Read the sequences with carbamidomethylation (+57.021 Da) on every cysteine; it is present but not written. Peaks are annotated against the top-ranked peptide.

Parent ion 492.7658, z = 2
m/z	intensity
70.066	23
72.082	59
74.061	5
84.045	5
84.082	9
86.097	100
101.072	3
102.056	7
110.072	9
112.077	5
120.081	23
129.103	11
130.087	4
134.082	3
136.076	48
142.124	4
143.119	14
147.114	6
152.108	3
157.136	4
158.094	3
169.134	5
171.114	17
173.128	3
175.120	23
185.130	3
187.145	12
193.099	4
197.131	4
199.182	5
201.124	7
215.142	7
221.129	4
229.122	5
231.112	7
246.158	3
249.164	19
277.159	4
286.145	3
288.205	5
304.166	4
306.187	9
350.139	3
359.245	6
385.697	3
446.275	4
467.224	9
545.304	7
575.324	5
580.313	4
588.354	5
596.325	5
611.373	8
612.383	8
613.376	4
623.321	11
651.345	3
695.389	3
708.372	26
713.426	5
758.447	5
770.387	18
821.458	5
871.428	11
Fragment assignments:
| m/z | ion |
|---|---|
| 74.06 | immonium T |
| 84.05 | immonium E-H2O |
| 86.10 | immonium L/I |
| 102.06 | immonium E |
| 120.08 | immonium F |
| 136.08 | immonium Y |
| 158.09 | y1-NH3 |
| 175.12 | y1 |
| 187.15 | a2 |
| 197.13 | b2-H2O |
| 215.14 | b2 |
| 304.17 | y2 |
| 385.70 | y5++ |
| 467.22 | y3 |
| 623.32 | y4 |
| 770.39 | y5 |
| 871.43 | y6 |
Peptide call: LTFK[+27.9949]YER
Reliability: 90%
PTMs: formylation on K4
Theoretical neutral mass: 983.5076 Da
Mass error: +9.6 ppm
Intensity explained: 44%
Cleavages seen: 6 of 6

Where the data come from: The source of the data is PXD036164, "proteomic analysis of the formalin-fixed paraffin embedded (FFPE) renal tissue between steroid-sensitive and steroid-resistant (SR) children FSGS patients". The specimen is from Homo sapiens. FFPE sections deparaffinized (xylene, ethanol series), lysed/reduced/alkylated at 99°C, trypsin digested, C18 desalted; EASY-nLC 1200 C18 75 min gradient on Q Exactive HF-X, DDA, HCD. The sample: material: kidney biopsy, formalin-fixed paraffin-embedded; clinical group: focal segmental glomerulosclerosis (children). Proteolytic enzyme: trypsin. For these spectra the fragmentation method was HCD.